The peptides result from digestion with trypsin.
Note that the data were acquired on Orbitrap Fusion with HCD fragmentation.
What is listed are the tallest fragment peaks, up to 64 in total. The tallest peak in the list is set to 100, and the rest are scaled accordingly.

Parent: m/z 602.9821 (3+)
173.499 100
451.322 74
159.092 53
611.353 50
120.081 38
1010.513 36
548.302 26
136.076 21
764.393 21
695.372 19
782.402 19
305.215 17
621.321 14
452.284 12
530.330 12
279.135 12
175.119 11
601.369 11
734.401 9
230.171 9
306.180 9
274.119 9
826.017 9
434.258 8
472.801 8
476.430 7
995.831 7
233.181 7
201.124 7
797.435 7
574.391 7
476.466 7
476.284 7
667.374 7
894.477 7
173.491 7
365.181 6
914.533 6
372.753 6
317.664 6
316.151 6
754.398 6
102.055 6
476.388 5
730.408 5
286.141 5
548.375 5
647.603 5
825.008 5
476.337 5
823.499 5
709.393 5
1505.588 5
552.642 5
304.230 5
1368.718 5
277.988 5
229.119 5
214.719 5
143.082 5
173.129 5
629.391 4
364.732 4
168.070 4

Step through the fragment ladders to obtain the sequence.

Precursor neutral mass is 1805.924 Da (m/z 602.9821, charge state 3+).

y ions: C-terminus first, starting mass water plus a proton (19.018):
y1 451.322: +432.304 = K(+304.21)
y2 611.353: +160.031 = C(+57.02)
y3 797.435: +186.082 = W
Final y -> MH+: 1009.50 = an unresolved gap

Start at 1.007 (a proton) and follow the b series from the N-terminus:
b1 434.258: +433.251 = E with the terminal +304.21
b2 548.302: +114.044 = N
b3 695.372: +147.070 = F
b4 782.402: +87.030 = S
b6 1010.513: +228.111 = a mass that would fit D + L/I, or E + V, or M + P
Last b ion to MH+ minus water: 778.41 = an unresolved gap

The steps fix [+304.2071]-ENFS[gap 228.111]WC[+57.0215]K[+304.2071], where a mass stands for residues that they leave open.

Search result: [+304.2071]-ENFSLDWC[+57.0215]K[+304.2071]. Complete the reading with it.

228.111: LD, 228.111 by calculation
The peptide's calculated mass is 1805.927 Da.

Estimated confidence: high, 99%
Peak assignments:
imm(E): 102.055
imm(F): 120.081
imm(W): 159.092
internal SL-CO: 173.129
internal SL: 201.124
internal LD: 229.119
tag ion: 305.215
y2^2+: 306.180
internal SLD: 316.151
b1: 434.258
y1: 451.322
b2: 548.302
y2: 611.353
y7-H2O^2+: 621.321
a3: 667.374
b3: 695.372
b4-H2O: 764.393
b4: 782.402
y3: 797.435
b6: 1010.513